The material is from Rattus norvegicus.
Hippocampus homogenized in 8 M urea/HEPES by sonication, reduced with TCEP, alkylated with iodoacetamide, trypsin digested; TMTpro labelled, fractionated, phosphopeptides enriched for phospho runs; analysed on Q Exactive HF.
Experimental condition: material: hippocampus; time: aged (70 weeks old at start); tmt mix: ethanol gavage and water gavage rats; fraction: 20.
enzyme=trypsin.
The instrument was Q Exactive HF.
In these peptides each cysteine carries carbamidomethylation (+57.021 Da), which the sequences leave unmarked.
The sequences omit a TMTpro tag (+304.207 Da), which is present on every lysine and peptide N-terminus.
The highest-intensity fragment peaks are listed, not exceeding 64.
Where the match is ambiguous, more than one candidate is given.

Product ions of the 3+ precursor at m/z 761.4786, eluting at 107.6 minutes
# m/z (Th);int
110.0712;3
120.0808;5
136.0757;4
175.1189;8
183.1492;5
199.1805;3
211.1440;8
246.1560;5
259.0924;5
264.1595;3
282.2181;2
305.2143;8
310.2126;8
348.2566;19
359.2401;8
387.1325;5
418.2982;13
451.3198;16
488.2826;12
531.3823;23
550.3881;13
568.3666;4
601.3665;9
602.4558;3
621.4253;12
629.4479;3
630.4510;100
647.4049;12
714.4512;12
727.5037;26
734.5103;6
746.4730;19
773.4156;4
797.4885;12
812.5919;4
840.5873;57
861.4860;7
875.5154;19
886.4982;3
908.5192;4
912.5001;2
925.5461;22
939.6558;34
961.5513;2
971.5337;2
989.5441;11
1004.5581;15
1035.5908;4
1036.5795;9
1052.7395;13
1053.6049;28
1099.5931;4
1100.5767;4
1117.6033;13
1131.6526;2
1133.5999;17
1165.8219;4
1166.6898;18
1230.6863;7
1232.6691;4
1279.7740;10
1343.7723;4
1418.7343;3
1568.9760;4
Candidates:
1) ILVPLVLLQQM(ox)LLELAR (0.99)
Mods: oxidation on M11 | Monoisotopic mass: 2281.4132 Da | Backbone bonds with an ion: 16 of 16 | Species: Rattus norvegicus | Neutral mass: 2281.414 Da
What each peak is: 175.1189 = y1 | 246.1560 = y2 | 359.2401 = y3 | 488.2826 = y4 | 601.3665 = y5 | 714.4512 = y6 | 861.4860 = y7 | 989.5441 = y8 | 1117.6033 = y9 | 1230.6863 = y10 | 1343.7723 = y11 | 418.2982 = b1 | 531.3823 = b2 | 630.4510 = b3 | 727.5037 = b4 | 840.5873 = b5 | 939.6558 = b6 | 1052.7395 = b7 | 1165.8219 = b8 | 1568.9760 = b11 | 797.4885 = y7-CH4SO | 925.5461 = y8-CH4SO | 971.5337 = y8-H2O | 1053.6049 = y9-CH4SO | 1099.5931 = y9-H2O | 1100.5767 = y9-NH3 | 1166.6898 = y10-CH4SO | 1279.7740 = y11-CH4SO | 602.4558 = a3 | 812.5919 = a5 | 183.1492 = internal-PL-CO | 211.1440 = internal-PL | 310.2126 = internal-LVP | 305.2143 = cleaved tag